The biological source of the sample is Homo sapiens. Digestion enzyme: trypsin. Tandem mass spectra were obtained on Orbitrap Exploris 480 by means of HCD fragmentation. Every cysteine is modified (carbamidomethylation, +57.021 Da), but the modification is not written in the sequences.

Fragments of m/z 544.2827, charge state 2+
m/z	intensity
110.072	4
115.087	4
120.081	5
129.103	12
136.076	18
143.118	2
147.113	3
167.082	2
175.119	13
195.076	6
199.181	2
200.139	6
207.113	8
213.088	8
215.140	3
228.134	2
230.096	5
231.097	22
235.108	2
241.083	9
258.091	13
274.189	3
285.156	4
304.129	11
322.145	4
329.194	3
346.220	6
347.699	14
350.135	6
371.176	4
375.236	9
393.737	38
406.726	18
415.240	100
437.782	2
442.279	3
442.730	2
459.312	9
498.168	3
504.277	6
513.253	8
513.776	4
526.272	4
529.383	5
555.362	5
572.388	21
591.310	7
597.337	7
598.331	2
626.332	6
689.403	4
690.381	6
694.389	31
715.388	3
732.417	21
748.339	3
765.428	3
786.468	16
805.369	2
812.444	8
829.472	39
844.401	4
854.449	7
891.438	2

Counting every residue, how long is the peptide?
8 residues in total.

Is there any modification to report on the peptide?
Yes, it is modified: carbamylation on K7.

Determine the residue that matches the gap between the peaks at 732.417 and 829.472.
Measured gap 97.055 versus residue mass 97.053: a match to proline (P).

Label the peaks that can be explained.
[(175.119, "y1"), (230.096, "int PC-CO"), (231.097, "a2"), (241.083, "b2-H2O"), (258.091, "int PC"), (329.194, "y2-NH3"), (346.220, "y2"), (371.176, "int PCL"), (406.726, "y6-NH3^2"), (415.240, "y6^2"), (442.279, "y3-NH3"), (498.168, "b4-H2O"), (555.362, "y4-NH3"), (572.388, "y4"), (715.388, "y5-NH3"), (732.417, "y5"), (812.444, "y6-NH3"), (829.472, "y6")]

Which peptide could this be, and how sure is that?
EEPCLLK[Carbamyl]R
Posterior probability: 0.90
Alternatives: n/a

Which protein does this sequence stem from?
Filamin-A (FLNA, P21333), residues 1994 to 2001; the same sequence is also encoded elsewhere (other genes: 1).